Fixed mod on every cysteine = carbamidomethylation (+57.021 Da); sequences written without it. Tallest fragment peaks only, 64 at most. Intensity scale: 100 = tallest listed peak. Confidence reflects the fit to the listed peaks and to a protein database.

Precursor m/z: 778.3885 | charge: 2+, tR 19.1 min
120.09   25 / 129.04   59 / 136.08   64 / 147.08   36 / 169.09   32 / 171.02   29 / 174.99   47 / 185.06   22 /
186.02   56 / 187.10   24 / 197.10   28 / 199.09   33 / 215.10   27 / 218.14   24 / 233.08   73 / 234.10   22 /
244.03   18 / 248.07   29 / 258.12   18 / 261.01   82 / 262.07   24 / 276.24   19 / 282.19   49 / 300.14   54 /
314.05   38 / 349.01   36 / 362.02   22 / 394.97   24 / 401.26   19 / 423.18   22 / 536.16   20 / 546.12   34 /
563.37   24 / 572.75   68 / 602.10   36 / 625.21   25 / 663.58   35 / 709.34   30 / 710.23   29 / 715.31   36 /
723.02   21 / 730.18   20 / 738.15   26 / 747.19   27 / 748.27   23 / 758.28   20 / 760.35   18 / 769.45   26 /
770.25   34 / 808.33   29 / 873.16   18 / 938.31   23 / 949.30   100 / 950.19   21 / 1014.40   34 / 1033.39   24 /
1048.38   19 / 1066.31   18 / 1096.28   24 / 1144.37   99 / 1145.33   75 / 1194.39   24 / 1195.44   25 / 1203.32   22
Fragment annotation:
- y1 +K, 147.08
- y2 +A, 218.14
- y5 +TQV, 546.12
- y6 +Y, 709.34
- y7 +V, 808.33
- y10 +EQE, 1194.39
- b2 +M[Oxidation]L, 261.01
- b3 +T, 362.02
- y1-H2O, 129.04
- y9-NH3, 1048.38
- b5-NH3, 602.10
- b6-H2O, 730.18
- a1, 120.09
- a2, 233.08
- precursor-H2O++, 769.45
- Y immonium, 136.08
First choice: M[Oxidation]LTEQEVYTQVAK
Confidence in the match: near certain
Modified residues: oxidation on M1 | Calculated monoisotopic mass: 1554.7600 Da | Precursor error: +1.6 ppm | Explained intensity: 28% | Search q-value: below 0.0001 | Protein: Paired amphipathic helix protein Sin3a (Sin3A, A0A0B4K765) | Taxon: Drosophila melanogaster | Order not shown by the fragments: M1-L2, E4-E6, T9-V11

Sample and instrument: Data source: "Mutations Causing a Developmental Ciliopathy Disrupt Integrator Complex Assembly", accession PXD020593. Species listed for the study: Drosophila melanogaster and Homo sapiens. Recorded for this sample: strain: S2. Digestion was done with trypsin. Data were collected on Orbitrap Fusion. The fragment scans are low resolution (about ±0.5 m/z).